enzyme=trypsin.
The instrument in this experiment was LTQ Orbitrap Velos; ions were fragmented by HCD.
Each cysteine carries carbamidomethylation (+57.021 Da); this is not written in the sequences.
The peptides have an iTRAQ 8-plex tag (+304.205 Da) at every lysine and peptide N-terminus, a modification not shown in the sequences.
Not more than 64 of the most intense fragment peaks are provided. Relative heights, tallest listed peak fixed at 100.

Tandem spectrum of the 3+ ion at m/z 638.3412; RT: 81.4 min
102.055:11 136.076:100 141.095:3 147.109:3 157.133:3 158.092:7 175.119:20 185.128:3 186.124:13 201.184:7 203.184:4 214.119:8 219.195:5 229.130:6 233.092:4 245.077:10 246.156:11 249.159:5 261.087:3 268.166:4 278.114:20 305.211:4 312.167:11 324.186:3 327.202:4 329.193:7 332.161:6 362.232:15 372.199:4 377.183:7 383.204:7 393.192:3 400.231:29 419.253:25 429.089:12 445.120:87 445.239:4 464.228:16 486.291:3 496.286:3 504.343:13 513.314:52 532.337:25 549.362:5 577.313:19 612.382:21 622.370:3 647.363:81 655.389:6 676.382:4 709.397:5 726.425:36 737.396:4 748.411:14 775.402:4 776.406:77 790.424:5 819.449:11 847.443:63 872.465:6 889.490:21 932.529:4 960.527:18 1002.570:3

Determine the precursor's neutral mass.
Neutral mass: 1912.002 Da; formula: (m/z − 1.00728) × 3.

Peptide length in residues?
Length: 15 residues.

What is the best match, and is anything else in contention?
GGLDEALYNVIAM(ox)AR - confident

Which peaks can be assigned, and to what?
m/z 175.119: y1
m/z 246.156: y2
m/z 393.192: y3
m/z 464.228: y4
m/z 577.313: y5
m/z 676.382: y6
m/z 790.424: y7
m/z 362.232: b1
m/z 419.253: b2
m/z 532.337: b3
m/z 647.363: b4
m/z 776.406: b5
m/z 847.443: b6
m/z 960.527: b7
m/z 158.092: y1-NH3
m/z 229.130: y2-NH3
m/z 329.193: y3-CH4SO
m/z 400.231: y4-CH4SO
m/z 513.314: y5-CH4SO
m/z 612.382: y6-CH4SO
m/z 726.425: y7-CH4SO
m/z 889.490: y8-CH4SO
m/z 1002.570: y9-CH4SO
m/z 504.343: a3
m/z 748.411: a5
m/z 819.449: a6
m/z 932.529: a7
m/z 157.133: int AL-CO
m/z 185.128: int AL
m/z 186.124: int NV-CO
m/z 214.119: int NV
m/z 245.077: int DE
m/z 278.114: int YN
m/z 327.202: int NVI
m/z 332.161: int IAM(ox)
m/z 377.183: int YNV
m/z 102.055: imm(E)
m/z 136.076: imm(Y)
m/z 305.211: intact tag

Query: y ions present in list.
y1, y2, y3, y4, y5, y6 and y7.